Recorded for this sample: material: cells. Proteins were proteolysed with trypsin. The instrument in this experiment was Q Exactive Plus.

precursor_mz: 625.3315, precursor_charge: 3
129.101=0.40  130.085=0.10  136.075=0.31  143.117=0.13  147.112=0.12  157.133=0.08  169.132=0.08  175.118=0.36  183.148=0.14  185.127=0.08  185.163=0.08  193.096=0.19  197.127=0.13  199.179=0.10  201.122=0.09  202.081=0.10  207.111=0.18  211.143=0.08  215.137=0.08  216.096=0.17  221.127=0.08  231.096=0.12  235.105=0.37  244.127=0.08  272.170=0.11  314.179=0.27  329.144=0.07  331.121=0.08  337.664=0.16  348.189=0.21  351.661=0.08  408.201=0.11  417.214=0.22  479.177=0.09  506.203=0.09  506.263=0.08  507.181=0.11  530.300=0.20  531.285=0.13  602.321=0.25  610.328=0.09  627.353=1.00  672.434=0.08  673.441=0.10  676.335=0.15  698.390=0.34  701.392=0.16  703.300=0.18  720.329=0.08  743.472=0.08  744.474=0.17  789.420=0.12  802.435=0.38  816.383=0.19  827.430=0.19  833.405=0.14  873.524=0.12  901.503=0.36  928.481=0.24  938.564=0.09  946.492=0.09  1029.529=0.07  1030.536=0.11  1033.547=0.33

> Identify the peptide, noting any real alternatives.
QEEHPVLLTEAPLNQR, 99%

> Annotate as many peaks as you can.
[(175.118, "y1"), (314.179, "y5^2"), (351.661, "b6-H2O^2"), (408.201, "b7-H2O^2"), (417.214, "y3"), (507.181, "b4-NH3"), (530.300, "y4"), (610.328, "y5-NH3"), (627.353, "y5"), (698.390, "y6"), (703.300, "b6-NH3"), (720.329, "b6"), (816.383, "b7-NH3"), (827.430, "y7"), (833.405, "b7"), (928.481, "y8"), (946.492, "b8"), (1029.529, "b9-H2O")]

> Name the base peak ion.
That's y5 at m/z 627.353, in other words the last 5 residues (PLNQR), charge 1+.

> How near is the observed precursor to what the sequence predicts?
theoretical_mz=625.3304; error=+1.8 ppm.

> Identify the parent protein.
Actin (PTTT1_LOCUS43983, A0A8J9T465), residues 12 to 27.